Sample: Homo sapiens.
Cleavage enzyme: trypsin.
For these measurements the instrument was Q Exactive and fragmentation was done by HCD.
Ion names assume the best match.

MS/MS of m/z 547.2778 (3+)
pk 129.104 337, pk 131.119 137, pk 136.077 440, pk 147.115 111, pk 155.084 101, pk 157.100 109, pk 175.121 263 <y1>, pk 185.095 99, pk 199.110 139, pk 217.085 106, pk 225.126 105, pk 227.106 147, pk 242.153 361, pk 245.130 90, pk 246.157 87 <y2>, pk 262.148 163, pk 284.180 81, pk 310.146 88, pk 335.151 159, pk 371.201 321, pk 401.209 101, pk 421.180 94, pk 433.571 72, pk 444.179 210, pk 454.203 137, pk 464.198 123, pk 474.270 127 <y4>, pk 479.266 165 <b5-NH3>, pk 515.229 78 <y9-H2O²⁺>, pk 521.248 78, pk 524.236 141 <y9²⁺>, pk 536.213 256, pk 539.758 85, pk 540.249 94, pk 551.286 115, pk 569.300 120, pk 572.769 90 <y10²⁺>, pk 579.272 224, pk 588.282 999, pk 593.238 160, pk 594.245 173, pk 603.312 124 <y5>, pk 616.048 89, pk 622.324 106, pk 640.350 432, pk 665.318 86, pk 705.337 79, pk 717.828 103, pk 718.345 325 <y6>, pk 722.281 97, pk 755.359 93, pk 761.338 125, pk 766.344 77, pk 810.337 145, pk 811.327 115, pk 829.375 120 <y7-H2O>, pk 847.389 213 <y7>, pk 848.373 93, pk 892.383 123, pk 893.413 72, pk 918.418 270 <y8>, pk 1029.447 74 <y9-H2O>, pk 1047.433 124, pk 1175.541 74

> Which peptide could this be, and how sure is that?
1. QKAPAPEAEDEEVAR - 0.99

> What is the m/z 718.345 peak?
The ion observed at m/z 718.345 is y6. It represents the last 6 residues (DEEVAR), charge 1+.

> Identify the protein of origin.
Retinol dehydrogenase 13 (RDH13, Q8NBN7), residues 293 to 307.

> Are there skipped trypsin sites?
Missed after K2; count 1.

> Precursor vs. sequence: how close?
Referenced to the computed m/z of 547.2689, the error is +16.2 ppm.